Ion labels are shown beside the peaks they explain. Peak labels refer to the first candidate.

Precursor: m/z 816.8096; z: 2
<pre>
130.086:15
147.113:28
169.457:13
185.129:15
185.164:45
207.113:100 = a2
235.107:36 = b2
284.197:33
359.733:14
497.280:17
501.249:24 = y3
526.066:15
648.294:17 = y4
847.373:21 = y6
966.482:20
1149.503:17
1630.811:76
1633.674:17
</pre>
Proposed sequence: SFEDM[Oxidation]C[Carbamidomethyl]AQM[Oxidation]YYR
Confidence in the match: 0.90
Alternatives: none
Modifications: oxidation on M5, carbamidomethylation on C6 and oxidation on M9
Molecular formula: C68H97N17O24S3
Calculated monoisotopic mass: 1631.6055 Da
Precursor error: -0.5 ppm
Share of listed intensity explained: 38%
Cleavages seen: 4 of 11
Measured neutral mass: 1631.605 Da

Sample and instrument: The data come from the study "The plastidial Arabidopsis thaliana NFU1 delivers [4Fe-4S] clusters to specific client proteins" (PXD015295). The biological source of the sample is Arabidopsis thaliana. The sample: material: seedlings; time: 14 days; extract: anti-GFP co-immunoprecipitate. The proteins underwent trypsin digestion. MS/MS acquired on Q Exactive. Charge deconvolution was applied to those fragments whose charge was readable.